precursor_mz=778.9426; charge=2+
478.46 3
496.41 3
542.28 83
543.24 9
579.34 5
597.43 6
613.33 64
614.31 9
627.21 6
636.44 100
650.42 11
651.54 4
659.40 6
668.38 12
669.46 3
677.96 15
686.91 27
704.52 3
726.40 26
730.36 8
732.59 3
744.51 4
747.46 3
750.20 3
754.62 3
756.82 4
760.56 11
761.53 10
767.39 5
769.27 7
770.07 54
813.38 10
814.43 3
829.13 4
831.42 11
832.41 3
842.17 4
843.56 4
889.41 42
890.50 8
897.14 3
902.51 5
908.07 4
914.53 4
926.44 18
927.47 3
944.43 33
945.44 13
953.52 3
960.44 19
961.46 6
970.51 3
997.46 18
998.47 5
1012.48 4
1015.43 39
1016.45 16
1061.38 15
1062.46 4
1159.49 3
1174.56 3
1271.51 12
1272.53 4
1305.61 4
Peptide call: ALTPLTAYLAPQAAR
Certainty: high, 99%
Mods: none; Theoretical neutral mass: 1555.8722 Da; Error: -1.0 ppm; Cleavages seen: 9 of 14; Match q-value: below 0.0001; Organism: Bemisia tabaci; Precursor neutral mass: 1555.871 Da
Fragment assignments:
- b5, 496.41
- y5, 542.28
- y5 M+1, 543.24
- b6-H2O, 579.34
- b6, 597.43
- y6, 613.33
- y6 M+1, 614.31
- y12^2, 636.44
- b7-H2O, 650.42
- b7-H2O M+1, 651.54
- b7, 668.38
- b7 M+1, 669.46
- y13-H2O^2, 677.96
- y13^2, 686.91
- y7, 726.40
- prec-H2O^2, 770.07
- b8-H2O, 813.38
- b8-H2O M+1, 814.43
- b8, 831.42
- b8 M+1, 832.41
- y8, 889.41
- y8 M+1, 890.50
- b9-H2O, 926.44
- b9-H2O M+1, 927.47
- b9, 944.43
- b9 M+1, 945.44
- y9, 960.44
- y9 M+1, 961.46
- b10-H2O, 997.46
- b10-H2O M+1, 998.47
- b10, 1015.43
- b10 M+1, 1016.45
- y10, 1061.38
- y10 M+1, 1062.46
- y11, 1174.56
- y12, 1271.51
- y12 M+1, 1272.53

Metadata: The analysed material came from Bemisia tabaci. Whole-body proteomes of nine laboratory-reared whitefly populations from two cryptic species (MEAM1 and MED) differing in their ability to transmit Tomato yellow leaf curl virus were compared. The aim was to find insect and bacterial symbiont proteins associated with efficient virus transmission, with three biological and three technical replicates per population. Sample conditions: material: whole adult insects; medium: cotton seedlings. Digestion: trypsin. The instrument used was LTQ Orbitrap Velos. Fragments were measured at unit resolution, so match them within 0.5 m/z.